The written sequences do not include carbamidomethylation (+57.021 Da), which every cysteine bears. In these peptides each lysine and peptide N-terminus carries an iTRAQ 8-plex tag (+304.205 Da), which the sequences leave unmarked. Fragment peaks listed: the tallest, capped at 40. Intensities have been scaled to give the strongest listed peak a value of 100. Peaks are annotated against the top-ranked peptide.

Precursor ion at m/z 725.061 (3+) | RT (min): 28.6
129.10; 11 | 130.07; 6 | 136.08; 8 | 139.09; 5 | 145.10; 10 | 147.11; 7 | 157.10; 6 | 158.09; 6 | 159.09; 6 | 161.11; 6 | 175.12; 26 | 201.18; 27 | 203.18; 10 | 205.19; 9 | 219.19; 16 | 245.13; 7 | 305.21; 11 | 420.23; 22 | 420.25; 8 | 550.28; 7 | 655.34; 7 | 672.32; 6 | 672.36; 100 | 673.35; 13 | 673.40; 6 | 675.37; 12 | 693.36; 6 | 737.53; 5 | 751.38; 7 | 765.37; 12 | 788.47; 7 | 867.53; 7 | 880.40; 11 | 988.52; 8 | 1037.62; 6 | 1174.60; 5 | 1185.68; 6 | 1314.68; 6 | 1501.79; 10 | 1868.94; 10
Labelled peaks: y1 at 175.12; y7 at 675.37; y8 at 788.47; y10 at 988.52; y12 at 1174.60; b1 at 737.53; b5 at 1185.68; b6 at 1314.68; b7 2+ at 693.36; y1-NH3 at 158.09; y2-NH3 at 245.13; cleaved tag at 305.21
What it could be:
1. KMMADEALGSGLVSR (confidence 90%)
Modified residues: only the fixed ones | Chemical formula: C78[13C]14H161N25[15N]2O28S2 | Intensity explained: 23% | Backbone bonds with an ion: 7 of 14 | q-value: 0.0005 | Order not shown by the fragments: A4-D5, G9-S14

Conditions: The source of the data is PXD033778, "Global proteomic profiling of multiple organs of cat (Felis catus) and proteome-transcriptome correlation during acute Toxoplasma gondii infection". Sampled organism(s): Felis catus. Sample details: time: 7 days post-infection. The peptides come from proteins digested with trypsin. Instrument | TripleTOF 5600.